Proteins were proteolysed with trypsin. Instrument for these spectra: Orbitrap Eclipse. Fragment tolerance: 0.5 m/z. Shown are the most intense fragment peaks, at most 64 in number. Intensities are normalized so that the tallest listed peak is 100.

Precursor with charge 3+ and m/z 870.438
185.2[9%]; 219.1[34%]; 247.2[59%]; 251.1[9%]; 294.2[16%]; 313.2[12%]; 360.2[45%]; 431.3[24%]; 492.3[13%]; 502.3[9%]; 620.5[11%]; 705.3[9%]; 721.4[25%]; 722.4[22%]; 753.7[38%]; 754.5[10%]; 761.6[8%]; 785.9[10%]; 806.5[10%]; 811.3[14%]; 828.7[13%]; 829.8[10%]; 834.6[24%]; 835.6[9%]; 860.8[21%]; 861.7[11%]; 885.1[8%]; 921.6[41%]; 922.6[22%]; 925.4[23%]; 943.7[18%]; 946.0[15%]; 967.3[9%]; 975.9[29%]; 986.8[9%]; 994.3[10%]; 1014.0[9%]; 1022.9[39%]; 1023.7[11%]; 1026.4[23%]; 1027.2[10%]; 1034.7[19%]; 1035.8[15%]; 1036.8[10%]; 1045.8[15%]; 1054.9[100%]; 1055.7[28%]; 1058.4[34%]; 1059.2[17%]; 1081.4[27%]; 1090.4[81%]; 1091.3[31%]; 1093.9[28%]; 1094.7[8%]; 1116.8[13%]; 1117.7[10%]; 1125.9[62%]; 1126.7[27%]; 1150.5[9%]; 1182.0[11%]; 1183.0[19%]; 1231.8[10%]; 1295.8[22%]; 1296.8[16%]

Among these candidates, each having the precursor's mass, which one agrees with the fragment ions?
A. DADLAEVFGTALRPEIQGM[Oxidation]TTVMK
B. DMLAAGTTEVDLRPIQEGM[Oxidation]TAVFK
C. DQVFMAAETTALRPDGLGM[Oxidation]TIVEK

B (DMLAAGTTEVDLRPIQEGM[Oxidation]TAVFK). Matched b and y ions by option: 4 for A, 18 for B and 3 for C.

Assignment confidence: 99%
Peak annotations: y2+ (294.2), y13++ (753.7), y14++ (811.3), y15++ (860.8), y16++ (925.4), y17++ (975.9), y19++ (1054.9), y20++ (1090.4), y21++ (1125.9), b2+ (247.2), b3+ (360.2), b4+ (431.3), b5+ (502.3), b8+ (761.6), b19++ (1022.9), y19-H2O++ (1045.8), b19-H2O++ (1014.0), a2+ (219.1), y9+ or y18++ (1026.4)